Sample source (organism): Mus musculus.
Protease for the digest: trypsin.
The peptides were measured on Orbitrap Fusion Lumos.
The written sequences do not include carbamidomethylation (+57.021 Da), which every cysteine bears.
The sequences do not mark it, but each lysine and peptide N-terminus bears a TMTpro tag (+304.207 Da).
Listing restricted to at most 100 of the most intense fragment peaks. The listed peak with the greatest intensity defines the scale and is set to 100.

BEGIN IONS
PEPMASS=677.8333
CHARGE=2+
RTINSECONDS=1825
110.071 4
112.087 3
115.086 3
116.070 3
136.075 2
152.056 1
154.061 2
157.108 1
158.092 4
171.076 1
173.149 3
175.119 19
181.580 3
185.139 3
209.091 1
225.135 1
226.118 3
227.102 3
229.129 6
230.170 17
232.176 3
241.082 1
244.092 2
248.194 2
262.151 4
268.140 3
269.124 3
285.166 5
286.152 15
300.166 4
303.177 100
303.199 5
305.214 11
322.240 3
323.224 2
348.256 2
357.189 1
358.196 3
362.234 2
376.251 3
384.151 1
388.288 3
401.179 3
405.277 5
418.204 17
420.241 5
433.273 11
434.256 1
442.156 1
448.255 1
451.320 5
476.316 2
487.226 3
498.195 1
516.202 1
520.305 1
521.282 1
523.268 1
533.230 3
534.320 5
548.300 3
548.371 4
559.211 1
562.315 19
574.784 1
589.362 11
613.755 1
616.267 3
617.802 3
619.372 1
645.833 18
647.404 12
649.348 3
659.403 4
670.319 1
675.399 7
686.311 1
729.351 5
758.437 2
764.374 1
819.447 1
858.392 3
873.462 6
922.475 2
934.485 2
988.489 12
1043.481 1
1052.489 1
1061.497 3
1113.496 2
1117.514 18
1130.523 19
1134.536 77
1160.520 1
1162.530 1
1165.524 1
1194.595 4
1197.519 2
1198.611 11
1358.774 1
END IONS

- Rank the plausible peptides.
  {"QEIM(+15.99)DDQR": "99%"}

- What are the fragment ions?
  303.177  y2+
175.119  y1+
562.315  b2+
645.833  p-CH4SO++
418.204  y3+
286.152  y2-NH3+
647.404  a3+
988.489  b6-CH4SO+
433.273  b1+
305.214  whole tag
675.399  b3+
873.462  b5-CH4SO+
534.320  a2+
729.351  y6-CH4SO+
285.166  y2-H2O+
405.277  a1+
158.092  y1-NH3+
616.267  y5-CH4SO+
533.230  y4+
112.087  immonium R-NH3
858.392  y7-CH4SO+
401.179  y3-NH3+
758.437  b4-CH4SO+
1162.530  b7-H2O+
1052.489  b6+
516.202  y4-NH3+
157.108  y1-H2O+

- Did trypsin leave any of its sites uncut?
  The peptide contains none.